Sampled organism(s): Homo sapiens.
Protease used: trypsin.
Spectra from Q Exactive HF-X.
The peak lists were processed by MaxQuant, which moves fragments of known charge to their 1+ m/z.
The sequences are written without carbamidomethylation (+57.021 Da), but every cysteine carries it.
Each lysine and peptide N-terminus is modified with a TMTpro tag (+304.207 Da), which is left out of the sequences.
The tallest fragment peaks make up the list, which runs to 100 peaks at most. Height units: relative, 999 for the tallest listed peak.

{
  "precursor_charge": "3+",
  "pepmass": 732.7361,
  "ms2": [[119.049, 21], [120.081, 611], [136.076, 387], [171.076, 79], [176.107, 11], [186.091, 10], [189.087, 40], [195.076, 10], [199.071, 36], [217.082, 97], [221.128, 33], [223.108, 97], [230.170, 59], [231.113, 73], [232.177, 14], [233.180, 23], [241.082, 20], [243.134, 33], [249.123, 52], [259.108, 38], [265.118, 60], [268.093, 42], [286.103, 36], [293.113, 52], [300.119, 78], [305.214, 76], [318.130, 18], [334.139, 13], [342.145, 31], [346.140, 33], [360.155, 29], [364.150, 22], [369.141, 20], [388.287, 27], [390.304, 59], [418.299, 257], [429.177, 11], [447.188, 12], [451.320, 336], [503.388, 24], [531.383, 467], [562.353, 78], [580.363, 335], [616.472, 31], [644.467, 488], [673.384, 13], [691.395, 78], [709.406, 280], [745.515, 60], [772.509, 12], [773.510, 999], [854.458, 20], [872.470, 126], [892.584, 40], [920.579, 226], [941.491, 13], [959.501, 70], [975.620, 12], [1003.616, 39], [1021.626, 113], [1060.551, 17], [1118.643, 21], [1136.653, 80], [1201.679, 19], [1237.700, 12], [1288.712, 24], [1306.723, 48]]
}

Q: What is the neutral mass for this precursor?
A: Neutral mass = 3 × (m/z − 1.00728) = 2195.186 Da.

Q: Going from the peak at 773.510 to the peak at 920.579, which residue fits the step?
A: The separation is 147.069, consistent with phenylalanine (F) at residue mass 147.068.

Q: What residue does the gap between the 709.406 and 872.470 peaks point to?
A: gap=163.064; residue=tyrosine (Y); residue mass=163.063

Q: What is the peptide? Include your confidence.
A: LLLEFTDTSYEEK (0.99)

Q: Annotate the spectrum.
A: 451.320 -> y(1) +K | 580.363 -> y(2) +E | 709.406 -> y(3) +E | 872.470 -> y(4) +Y | 959.501 -> y(5) +S | 1060.551 -> y(6) +T | 418.299 -> b(1) +L | 531.383 -> b(2) +L | 644.467 -> b(3) +L | 773.510 -> b(4) +E | 920.579 -> b(5) +F | 1021.626 -> b(6) +T | 1136.653 -> b(7) +D | 1237.700 -> b(8) +T | 562.353 -> y(2)-H2O | 691.395 -> y(3)-H2O | 854.458 -> y(4)-H2O | 941.491 -> y(5)-H2O | 1003.616 -> b(6)-H2O | 1118.643 -> b(7)-H2O | 1306.723 -> b(9)-H2O | 390.304 -> a(1) | 503.388 -> a(2) | 616.472 -> a(3) | 745.515 -> a(4) | 892.584 -> a(5) | 171.076 -> internal TS-H2O | 189.087 -> internal TS | 199.071 -> internal TD-H2O | 217.082 -> internal TD | 221.128 -> internal FT-CO | 231.113 -> internal FT-H2O | 243.134 -> internal LE | 249.123 -> internal FT | 265.118 -> internal YE-CO | 293.113 -> internal YE | 300.119 -> internal TDT-H2O | 318.130 -> internal TDT | 346.140 -> internal FTD-H2O | 364.150 -> internal FTD | 120.081 -> imm(F) | 136.076 -> imm(Y) | 305.214 -> intact tag

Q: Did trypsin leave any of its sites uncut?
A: None were missed.

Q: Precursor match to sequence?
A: The deviation from the calculated m/z of 732.7359 is +0.3 ppm.

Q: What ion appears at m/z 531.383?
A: The peak at m/z 531.383 is assigned to b(2), which represents the first 2 residues (LL), charge 1+.